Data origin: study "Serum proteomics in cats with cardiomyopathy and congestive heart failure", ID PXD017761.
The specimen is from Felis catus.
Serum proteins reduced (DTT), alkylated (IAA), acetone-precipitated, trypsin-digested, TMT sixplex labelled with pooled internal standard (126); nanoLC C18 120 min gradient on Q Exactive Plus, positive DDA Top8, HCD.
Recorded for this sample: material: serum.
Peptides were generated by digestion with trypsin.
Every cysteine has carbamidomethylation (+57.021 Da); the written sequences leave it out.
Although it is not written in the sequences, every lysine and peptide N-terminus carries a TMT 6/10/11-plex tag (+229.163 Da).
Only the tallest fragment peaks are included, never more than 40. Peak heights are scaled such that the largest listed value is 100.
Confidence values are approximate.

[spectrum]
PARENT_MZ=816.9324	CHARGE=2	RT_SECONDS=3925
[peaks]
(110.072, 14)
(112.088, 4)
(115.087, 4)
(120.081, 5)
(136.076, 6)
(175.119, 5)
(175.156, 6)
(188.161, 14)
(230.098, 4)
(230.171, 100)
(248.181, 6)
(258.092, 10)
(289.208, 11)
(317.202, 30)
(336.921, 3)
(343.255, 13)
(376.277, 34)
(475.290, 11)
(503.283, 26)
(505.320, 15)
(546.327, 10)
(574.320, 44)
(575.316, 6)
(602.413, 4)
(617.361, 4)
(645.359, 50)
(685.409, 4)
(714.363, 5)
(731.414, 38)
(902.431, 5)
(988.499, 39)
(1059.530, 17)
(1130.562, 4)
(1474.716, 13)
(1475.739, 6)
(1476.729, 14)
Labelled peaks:
- internal PC-CO, 230.098
- cleaved tag, 230.171
- internal PC, 258.092
- a1, 289.208
- b1, 317.202
- y1, 376.277
- a2, 475.290
- b2, 503.283
- y2, 505.320
- a3, 546.327
- b3, 574.320
- a4, 617.361
- b4, 645.359
- y4, 731.414
- b6, 902.431
- y6, 988.499
- y7, 1059.530
- y8, 1130.562
Candidate: SWAAPCPEEK (0.99)
Chemical formula: C67[13C]8H115N15[15N]2O21S; From protein: Phosphatidylinositol-glycan-specific phospholipase D (GPLD1, A0ABI7ZE68); Residues: 776-785